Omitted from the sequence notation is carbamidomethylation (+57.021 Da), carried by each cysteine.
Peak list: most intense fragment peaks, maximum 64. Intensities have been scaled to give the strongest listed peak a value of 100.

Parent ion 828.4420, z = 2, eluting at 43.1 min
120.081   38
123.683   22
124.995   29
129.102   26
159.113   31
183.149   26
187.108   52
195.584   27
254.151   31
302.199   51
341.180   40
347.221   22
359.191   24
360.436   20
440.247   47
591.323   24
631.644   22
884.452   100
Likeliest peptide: SVATVVSQPIEGGHFK [0.60]
Neutral mass: 1654.869 Da
Ions assigned: 884.452 y8; 187.108 b2; 440.247 b5-H2O; 341.180 b4-H2O; 120.081 immonium F; 159.113 a2; 129.102 y1-H2O; 359.191 b4

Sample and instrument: This one is from Phaeodactylum tricornutum. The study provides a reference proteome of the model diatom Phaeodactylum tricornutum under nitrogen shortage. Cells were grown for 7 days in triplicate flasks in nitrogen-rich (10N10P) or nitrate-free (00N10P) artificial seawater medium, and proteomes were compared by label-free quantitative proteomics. Sample details: strain: Pt1 CCMP2561; material: cells; time: 7 days. Peptides were produced with trypsin as the protease. Instrument and fragmentation method: Q Exactive HF, HCD.